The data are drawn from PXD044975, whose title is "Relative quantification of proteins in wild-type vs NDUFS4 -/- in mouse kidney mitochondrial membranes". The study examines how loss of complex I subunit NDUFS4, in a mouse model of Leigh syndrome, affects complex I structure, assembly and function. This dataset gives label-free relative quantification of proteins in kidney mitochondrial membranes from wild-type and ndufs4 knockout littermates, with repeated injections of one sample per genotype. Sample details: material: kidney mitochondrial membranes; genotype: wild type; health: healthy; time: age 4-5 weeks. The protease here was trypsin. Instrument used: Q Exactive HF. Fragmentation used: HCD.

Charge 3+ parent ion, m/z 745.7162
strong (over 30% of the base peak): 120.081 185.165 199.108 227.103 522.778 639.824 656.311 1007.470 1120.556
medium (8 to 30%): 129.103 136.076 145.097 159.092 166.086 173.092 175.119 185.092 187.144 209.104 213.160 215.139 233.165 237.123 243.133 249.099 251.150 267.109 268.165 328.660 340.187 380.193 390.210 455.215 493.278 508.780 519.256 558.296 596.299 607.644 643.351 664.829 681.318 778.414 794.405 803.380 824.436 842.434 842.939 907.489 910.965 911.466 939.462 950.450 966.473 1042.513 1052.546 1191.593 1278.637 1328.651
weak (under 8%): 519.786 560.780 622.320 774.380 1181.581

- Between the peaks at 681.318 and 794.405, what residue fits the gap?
  The gap comes to 113.087. The residue that fits is leucine or isoleucine (L/I), residue mass 113.084.

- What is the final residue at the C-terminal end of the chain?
  Arginine, written R.

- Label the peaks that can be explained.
  175.119	y1 +R
390.210	y3 +QS
519.256	y4 +E
656.311	y5 +H
328.660	y5²⁺
803.380	y6 +F
950.450	y7 +F
1007.470	y8 +G
1120.556	y9 +L
560.780	y9²⁺
1191.593	y10 +A
596.299	y10²⁺
1328.651	y11 +H
664.829	y11²⁺
842.434	y14²⁺ +EIL
910.965	y15²⁺ +H
173.092	b2 +AT
681.318	b6
794.405	b7 +I
907.489	b8 +L
522.778	b9²⁺ +H
558.296	b10²⁺ +A
643.351	b12²⁺ +LG
966.473	y16-H2O²⁺
268.165	b3-H2O
145.097	a2
187.144	int. TI-CO
209.104	int. HA
215.139	int. TI
243.133	int. IE
249.099	int. EH-H2O
251.150	int. LH
267.109	int. EH
380.193	int. IEH
493.278	int. HEIL
120.081	immonium F
842.939	y14²⁺ M+1
911.466	y15²⁺ M+1

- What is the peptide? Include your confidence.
  ATIEHEILHALGFFHEQSR
Posterior probability: 99%

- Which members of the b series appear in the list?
  b2, b6, b7, b8, b9, b10 and b12.